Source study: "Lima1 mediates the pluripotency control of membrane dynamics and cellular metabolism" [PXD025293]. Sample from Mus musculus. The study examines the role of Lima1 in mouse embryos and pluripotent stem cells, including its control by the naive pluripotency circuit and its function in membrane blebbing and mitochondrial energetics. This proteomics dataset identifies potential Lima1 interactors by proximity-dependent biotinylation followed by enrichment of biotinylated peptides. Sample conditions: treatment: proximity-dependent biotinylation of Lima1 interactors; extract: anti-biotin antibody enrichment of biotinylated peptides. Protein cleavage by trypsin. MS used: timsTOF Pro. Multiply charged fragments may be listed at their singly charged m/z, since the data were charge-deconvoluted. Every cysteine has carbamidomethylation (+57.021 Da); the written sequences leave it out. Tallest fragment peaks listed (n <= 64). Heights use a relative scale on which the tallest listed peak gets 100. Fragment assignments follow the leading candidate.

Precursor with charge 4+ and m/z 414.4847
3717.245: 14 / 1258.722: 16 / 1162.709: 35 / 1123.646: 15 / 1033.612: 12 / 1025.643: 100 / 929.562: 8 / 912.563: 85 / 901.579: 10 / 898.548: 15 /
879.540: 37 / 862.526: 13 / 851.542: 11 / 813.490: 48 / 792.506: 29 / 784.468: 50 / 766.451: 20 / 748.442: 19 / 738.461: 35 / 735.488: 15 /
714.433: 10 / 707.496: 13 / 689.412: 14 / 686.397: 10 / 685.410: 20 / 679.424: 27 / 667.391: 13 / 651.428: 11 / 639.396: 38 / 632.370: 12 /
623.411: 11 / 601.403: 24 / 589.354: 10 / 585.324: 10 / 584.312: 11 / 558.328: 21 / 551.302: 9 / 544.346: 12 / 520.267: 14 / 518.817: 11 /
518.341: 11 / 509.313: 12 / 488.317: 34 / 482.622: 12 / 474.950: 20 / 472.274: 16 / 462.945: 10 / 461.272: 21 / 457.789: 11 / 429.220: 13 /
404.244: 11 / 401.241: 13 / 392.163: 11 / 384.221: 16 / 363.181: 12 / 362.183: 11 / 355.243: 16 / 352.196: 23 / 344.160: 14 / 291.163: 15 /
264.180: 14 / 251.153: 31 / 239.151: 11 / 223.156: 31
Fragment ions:
* 291.163 = y3 +GSK
* 404.244 = y4 +L
* 461.272 = y5 +G
* 558.328 = y6 +P
* 714.433 = y7 +R
* 813.490 = y8 +V
* 912.563 = y9 +V
* 1025.643 = y10 +L
* 1162.709 = y11 +H
* 632.370 = y12^2 +T
* 392.163 = b3 +M[Oxidation]ML
* 363.181 = b6-H2O^2
* 352.196 = LTH internal
* 355.243 = VVR internal
Proposed peptide: M[Oxidation]MLTHLVVRPGLGSK (moderate, 80%); else MM[Oxidation]LTHLVVRPGLGSK (very low, 20%)
The peaks do not settle the modification site.